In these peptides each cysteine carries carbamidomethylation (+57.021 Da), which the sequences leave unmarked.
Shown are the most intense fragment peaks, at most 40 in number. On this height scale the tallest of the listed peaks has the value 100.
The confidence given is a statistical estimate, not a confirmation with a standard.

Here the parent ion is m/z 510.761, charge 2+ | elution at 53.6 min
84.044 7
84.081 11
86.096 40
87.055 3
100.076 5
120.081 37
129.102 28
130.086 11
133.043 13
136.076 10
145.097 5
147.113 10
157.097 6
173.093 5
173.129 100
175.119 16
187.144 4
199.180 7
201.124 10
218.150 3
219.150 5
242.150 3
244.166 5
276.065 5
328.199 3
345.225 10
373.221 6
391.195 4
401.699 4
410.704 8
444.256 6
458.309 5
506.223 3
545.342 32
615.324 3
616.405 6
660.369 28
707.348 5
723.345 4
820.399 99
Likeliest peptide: SICDSLGIR - 99%
PTMs: only the fixed ones; Molecular formula: C41H73N13O15S; Calculated monoisotopic mass: 1019.5070 Da; Share of listed intensity explained: 65%; Bond coverage: 6 of 8; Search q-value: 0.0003; Source protein: Pyridoxine 4-dehydrogenase (KIW84_052299, A0A9D4WPL1); Species: Pisum sativum; Precursor neutral mass: 1019.507 Da; Residues whose order the peaks leave open: S1-I2, G7-I8
Explained peaks: Imm-L/I at 86.10 | Imm-C(cam) at 133.04 | a2+ at 173.13 | y1+ at 175.12 | b2+ at 201.12 | internal CD at 276.07 | y3-NH3+ at 328.20 | y3+ at 345.23 | y7-H2O++ at 401.70 | y7++ at 410.70 | y4+ at 458.31 | y5+ at 545.34 | y6+ at 660.37 | y7+ at 820.40

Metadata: Sample organism: Lathyrus oleraceus. Experimental condition: material: chloroplast membrane fraction; extract: sucrose gradient membrane fraction, in-gel tryptic digest. Enzyme: trypsin. The measurements were made on Orbitrap Eclipse.